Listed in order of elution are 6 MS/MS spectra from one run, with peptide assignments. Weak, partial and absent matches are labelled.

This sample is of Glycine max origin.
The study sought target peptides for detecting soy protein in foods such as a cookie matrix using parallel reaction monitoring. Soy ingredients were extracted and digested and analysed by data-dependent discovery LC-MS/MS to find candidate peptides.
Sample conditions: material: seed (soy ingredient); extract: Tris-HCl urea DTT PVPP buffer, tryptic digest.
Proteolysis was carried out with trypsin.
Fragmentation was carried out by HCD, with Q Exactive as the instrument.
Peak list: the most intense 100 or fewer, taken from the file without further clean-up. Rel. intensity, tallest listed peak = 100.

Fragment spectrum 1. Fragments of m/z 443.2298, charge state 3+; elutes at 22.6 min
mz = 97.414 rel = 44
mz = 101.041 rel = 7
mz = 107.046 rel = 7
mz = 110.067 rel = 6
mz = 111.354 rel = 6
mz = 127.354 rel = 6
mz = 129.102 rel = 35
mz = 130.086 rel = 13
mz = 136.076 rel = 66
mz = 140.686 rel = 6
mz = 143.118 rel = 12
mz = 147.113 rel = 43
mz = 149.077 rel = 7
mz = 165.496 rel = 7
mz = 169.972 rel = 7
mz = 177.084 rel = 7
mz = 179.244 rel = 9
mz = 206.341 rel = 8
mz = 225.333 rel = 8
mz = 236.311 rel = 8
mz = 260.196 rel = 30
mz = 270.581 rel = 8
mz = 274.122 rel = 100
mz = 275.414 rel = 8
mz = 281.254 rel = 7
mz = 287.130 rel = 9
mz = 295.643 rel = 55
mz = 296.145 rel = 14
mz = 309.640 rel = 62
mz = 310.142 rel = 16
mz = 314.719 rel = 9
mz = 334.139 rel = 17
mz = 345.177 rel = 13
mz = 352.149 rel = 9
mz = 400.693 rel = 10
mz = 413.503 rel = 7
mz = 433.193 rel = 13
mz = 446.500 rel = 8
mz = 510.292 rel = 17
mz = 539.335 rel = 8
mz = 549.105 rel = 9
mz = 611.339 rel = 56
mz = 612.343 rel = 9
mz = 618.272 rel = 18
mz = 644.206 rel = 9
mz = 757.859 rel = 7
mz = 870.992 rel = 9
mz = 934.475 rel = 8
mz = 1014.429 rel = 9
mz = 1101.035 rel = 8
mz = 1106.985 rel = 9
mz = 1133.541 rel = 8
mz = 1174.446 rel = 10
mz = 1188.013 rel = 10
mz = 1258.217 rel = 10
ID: (+57.02)-THHNAVTSYLK
Reliability: 0.25
Other contenders: THH(+57.02)NAVTSYLK (confidence 0.25); TH(+57.02)HNAVTSYLK (confidence 0.25)
Too few site-determining ions to place the modification firmly.
Identified fragments for the first candidate: 147.113 = y1, 260.196 = y2, 510.292 = y4, 611.339 = y5, 433.193 = b3, 274.122 = b4^2+, 618.272 = b5, 309.640 = b5^2+, 129.102 = y1-18, 130.086 = y1-17, 400.693 = b7-18^2+, 334.139 = internal TSY-18, 352.149 = internal TSY, 136.076 = Imm-Y, 310.142 = b5^2+ isotope, 612.343 = y5 isotope

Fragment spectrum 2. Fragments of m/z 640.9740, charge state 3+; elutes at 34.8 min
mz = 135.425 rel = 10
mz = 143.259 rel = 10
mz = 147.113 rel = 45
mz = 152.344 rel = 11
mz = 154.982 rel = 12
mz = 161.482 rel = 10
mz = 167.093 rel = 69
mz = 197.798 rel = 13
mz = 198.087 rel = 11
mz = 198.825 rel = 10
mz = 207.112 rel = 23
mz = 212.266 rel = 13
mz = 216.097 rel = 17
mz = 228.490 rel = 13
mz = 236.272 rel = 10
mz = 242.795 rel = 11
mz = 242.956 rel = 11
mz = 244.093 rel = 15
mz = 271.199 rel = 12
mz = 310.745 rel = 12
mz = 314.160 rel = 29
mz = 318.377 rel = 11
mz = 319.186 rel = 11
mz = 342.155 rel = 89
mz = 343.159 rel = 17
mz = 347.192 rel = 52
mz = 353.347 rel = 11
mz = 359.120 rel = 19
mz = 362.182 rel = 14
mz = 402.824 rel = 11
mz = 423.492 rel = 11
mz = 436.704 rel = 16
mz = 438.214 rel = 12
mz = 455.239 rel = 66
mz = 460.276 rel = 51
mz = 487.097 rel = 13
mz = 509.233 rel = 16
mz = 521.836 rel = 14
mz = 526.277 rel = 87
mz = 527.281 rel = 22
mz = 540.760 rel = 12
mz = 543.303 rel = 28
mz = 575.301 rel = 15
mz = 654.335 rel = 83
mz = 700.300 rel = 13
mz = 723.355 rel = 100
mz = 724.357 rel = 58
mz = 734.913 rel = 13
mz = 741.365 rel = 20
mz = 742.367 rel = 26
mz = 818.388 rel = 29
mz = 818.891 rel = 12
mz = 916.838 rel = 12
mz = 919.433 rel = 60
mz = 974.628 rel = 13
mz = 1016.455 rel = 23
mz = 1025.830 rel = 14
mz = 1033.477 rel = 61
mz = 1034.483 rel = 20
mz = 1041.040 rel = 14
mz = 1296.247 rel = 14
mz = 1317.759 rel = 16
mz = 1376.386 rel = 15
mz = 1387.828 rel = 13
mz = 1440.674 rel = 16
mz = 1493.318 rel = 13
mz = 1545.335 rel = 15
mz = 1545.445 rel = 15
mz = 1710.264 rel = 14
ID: (+57.02)-HFLAQSFNTNEDIAEK
Reliability: 0.50
Other contenders: H(+57.02)FLAQSFNTNEDIAEK (confidence 0.25)
Too few site-determining ions to place the modification firmly.
Identified fragments for the first candidate: 147.113 = y1, 347.192 = y3, 460.276 = y4, 575.301 = y5, 818.388 = y7, 919.433 = y8, 1033.477 = y9, 342.155 = b2, 455.239 = b3, 526.277 = b4, 654.335 = b5, 741.365 = b6, 1016.455 = y9-17, 723.355 = b6-18, 362.182 = b6-18^2+, 167.093 = a1, 314.160 = a2, 198.087 = internal QS-18, 216.097 = internal QS, 244.093 = internal NE, 359.120 = internal NED, 343.159 = b2 isotope, 527.281 = b4 isotope, 724.357 = b6-18 isotope, 1034.483 = y9 isotope

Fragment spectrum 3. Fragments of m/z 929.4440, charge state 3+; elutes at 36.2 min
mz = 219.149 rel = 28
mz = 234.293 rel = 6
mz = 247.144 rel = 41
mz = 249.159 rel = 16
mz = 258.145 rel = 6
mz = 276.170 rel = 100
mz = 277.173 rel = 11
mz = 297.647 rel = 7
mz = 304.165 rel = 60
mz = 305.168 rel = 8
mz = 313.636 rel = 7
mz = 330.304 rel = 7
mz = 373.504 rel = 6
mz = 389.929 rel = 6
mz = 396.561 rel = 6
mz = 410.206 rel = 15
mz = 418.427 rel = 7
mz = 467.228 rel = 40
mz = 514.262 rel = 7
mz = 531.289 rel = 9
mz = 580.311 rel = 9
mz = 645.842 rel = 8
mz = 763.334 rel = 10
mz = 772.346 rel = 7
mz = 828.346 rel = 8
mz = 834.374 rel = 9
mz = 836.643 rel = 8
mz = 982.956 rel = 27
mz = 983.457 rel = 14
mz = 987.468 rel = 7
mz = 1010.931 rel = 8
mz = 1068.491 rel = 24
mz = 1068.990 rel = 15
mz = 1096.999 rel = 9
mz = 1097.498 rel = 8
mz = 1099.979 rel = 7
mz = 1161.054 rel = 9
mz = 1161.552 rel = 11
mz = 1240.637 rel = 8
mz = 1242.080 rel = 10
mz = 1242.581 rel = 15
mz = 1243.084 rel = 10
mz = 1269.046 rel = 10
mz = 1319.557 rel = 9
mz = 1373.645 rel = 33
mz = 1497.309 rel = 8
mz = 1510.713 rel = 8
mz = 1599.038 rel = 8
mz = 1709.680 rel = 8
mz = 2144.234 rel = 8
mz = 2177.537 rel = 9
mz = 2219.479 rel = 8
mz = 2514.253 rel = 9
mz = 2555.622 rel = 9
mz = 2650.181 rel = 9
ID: (+57.02)-VFYLAGNPDIEHPETMQQQQQQK
Reliability: 0.35
Identified fragments: 531.289 = y4, 1373.645 = y11, 982.956 = y16^2+, 1068.491 = y18^2+, 1242.080 = y21^2+, 304.165 = b2, 467.228 = b3, 580.311 = b4, 1510.713 = b13, 258.145 = y2-17, 514.262 = y4-17, 276.170 = a2, 277.173 = a2 isotope, 305.168 = b2 isotope, 983.457 = y16^2+ isotope, 1068.990 = y18^2+ isotope, 1242.581 = y21^2+ isotope, 1243.084 = y21^2+ 2nd isotope

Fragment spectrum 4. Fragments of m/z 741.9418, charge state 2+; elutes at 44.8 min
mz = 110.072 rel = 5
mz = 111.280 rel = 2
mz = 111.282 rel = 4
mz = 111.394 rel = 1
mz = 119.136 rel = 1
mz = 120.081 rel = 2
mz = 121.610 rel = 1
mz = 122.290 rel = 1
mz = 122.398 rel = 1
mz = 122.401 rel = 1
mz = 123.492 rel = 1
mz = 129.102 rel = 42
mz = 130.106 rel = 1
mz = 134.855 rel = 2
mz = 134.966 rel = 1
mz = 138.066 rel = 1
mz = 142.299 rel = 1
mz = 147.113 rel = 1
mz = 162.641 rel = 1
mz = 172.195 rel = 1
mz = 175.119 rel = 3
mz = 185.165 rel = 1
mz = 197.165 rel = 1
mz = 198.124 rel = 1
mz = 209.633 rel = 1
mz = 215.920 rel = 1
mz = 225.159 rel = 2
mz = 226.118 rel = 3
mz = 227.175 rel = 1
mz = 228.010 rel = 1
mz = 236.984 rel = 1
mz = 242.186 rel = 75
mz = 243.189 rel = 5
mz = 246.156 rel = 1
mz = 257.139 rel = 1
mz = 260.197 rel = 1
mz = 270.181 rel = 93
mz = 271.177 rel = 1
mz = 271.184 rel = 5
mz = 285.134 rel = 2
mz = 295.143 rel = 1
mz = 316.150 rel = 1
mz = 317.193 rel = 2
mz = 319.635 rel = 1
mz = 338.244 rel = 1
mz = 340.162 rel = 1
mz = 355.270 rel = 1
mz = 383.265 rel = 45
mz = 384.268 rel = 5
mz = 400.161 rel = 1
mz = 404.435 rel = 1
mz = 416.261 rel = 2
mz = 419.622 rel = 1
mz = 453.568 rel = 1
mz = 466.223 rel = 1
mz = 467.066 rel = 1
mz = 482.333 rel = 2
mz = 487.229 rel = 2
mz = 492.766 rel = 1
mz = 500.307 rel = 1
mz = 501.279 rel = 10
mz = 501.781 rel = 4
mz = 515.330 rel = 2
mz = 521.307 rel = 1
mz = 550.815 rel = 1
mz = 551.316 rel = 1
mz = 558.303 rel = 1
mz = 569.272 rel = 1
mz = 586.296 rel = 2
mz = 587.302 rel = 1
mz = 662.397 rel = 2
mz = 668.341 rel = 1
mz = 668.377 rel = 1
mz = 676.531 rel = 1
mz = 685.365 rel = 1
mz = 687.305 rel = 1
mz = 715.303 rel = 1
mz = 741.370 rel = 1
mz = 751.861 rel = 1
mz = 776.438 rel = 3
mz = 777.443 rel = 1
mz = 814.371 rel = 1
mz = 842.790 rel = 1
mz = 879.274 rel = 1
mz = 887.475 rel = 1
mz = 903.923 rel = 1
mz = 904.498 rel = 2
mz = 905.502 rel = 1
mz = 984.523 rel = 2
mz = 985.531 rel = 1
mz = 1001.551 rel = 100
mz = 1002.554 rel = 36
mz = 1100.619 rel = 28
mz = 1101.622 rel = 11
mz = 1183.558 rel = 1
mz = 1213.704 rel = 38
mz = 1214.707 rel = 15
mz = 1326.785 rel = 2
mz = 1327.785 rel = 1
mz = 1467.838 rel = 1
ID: (+57.02)-VLIVPQNFVVAAR
Reliability: 0.80
Identified fragments: 175.119 = y1, 246.156 = y2, 317.193 = y3, 416.261 = y4, 515.330 = y5, 662.397 = y6, 776.438 = y7, 904.498 = y8, 1001.551 = y9, 501.279 = y9^2+, 1100.619 = y10, 550.815 = y10^2+, 1213.704 = y11, 1326.785 = y12, 270.181 = b2, 383.265 = b3, 482.333 = b4, 887.475 = y8-17, 984.523 = y9-17, 492.766 = y9-17^2+, 129.102 = a1, 242.186 = a2, 355.270 = a3, 198.124 = internal PQ-28, 226.118 = internal PQ, 227.175 = internal LI, 340.162 = internal PQN, 487.229 = internal PQNF, 586.296 = internal PQNFV, 685.365 = internal PQNFVV, 120.081 = Imm-F, 130.106 = a1 isotope, 243.189 = a2 isotope, 271.184 = b2 isotope, 384.268 = b3 isotope, 501.781 = y9^2+ isotope, 551.316 = y10^2+ isotope, 587.302 = internal PQNFV isotope, 777.443 = y7 isotope, 905.502 = y8 isotope, 985.531 = y9-17 isotope, 1002.554 = y9 isotope, 1101.622 = y10 isotope, 1214.707 = y11 isotope, 1327.785 = y12 isotope

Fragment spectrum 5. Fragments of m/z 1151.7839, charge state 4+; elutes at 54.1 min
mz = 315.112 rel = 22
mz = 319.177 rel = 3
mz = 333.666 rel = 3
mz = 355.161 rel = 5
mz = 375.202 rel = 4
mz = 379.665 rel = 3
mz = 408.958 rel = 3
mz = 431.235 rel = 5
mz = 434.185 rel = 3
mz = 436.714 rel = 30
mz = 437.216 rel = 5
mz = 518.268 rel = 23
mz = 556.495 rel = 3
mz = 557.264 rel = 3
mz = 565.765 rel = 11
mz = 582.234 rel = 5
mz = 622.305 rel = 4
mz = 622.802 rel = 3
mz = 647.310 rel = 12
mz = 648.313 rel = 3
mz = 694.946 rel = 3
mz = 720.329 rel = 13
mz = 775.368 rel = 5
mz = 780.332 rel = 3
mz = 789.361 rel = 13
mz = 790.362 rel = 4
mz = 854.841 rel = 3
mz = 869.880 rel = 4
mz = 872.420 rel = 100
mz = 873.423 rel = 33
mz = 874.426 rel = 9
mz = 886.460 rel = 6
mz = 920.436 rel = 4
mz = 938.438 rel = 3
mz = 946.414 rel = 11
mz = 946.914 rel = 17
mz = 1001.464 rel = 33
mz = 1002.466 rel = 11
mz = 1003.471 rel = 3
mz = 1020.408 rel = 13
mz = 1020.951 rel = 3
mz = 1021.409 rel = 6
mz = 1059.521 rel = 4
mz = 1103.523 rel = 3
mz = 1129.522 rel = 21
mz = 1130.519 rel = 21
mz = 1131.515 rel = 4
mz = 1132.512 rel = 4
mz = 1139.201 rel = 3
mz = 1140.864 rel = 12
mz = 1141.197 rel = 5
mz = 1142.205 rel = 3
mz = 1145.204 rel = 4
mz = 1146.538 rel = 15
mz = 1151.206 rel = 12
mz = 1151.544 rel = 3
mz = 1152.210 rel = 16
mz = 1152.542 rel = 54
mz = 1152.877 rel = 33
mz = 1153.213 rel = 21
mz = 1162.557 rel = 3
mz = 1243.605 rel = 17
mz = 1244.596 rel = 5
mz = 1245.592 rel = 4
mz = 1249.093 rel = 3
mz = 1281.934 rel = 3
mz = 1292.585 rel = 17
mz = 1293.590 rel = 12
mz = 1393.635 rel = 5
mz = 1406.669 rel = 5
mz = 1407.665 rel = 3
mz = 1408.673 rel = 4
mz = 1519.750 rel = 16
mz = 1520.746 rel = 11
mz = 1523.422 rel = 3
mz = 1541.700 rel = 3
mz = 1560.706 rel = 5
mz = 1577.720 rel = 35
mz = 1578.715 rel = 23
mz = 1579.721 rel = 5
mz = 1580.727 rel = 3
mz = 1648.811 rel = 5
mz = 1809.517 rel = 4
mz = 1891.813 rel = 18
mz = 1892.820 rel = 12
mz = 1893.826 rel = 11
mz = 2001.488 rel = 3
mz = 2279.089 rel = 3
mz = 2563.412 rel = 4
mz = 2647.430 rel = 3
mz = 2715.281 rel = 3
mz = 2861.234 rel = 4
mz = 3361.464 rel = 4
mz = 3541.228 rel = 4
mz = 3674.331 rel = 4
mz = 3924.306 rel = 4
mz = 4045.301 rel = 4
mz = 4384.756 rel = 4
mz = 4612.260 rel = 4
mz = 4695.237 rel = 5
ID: RPSYTNGPQEIYIQQGN(+0.98)GIFGMIFPGC(+57.02)PSTYQEPQESQQR
Reliability: 0.35
Other contenders: RPSYTNGPQEIYIQ(+0.98)QGNGIFGMIFPGC(+57.02)PSTYQEPQESQQR (confidence 0.05)
Too few site-determining ions to place the modification firmly.
Identified fragments for the first candidate: 431.235 = y3, 518.268 = y4, 647.310 = y5, 775.368 = y6, 872.420 = y7, 436.714 = y7^2+, 1129.522 = y9, 1292.585 = y10, 1393.635 = y11, 1577.720 = y13, 789.361 = y13^2+, 1891.813 = y16, 946.414 = y16^2+, 565.765 = b10^2+, 1243.605 = b11, 622.305 = b11^2+, 1406.669 = b12, 1519.750 = b13, 1059.521 = b19^2+, 315.112 = internal PGC(+57.02), 355.161 = internal PQE, 375.202 = internal GIFG, 437.216 = y7^2+ isotope, 622.802 = b11^2+ isotope, 648.313 = y5 isotope, 873.423 = y7 isotope, 874.426 = y7 2nd isotope, 946.914 = y16^2+ isotope, 1130.519 = y9 isotope, 1131.515 = y9 2nd isotope, 1132.512 = y9 3rd isotope, 1293.590 = y10 isotope, 1407.665 = b12 isotope, 1408.673 = b12 2nd isotope, 1520.746 = b13 isotope, 1578.715 = y13 isotope, 1579.721 = y13 2nd isotope, 1580.727 = y13 3rd isotope, 1892.820 = y16 isotope, 1893.826 = y16 2nd isotope

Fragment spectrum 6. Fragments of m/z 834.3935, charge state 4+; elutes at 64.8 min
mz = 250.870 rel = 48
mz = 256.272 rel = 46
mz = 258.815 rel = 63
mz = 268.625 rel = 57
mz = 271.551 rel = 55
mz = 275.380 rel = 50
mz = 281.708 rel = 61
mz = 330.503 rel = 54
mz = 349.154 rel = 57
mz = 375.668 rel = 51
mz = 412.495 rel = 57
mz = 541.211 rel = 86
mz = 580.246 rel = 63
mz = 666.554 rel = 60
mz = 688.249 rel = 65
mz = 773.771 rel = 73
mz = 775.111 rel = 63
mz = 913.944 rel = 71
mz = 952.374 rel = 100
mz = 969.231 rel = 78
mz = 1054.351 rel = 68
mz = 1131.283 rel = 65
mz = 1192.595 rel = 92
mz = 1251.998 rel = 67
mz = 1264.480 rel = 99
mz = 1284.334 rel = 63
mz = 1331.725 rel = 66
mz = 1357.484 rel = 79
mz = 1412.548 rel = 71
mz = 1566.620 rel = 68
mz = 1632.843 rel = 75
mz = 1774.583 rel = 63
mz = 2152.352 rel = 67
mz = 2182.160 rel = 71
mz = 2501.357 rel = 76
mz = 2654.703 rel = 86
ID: (+57.02)-HQQEEENEGGSILSGFTLEFLEHAFSVDK
Reliability: 0.15
Other contenders: H(+57.02)QQEEENEGGSILSGFTLEFLEHAFSVDK (confidence 0.15); HQQE(+57.02)EENEGGSILSGFTLEFLEHAFSVDK (confidence 0.05)
Too few site-determining ions to place the modification firmly.
Identified fragments for the first candidate: 1192.595 = y10, 913.944 = y16^2+, 580.246 = b4, 952.374 = b7, 541.211 = b8^2+, 1264.480 = b11-18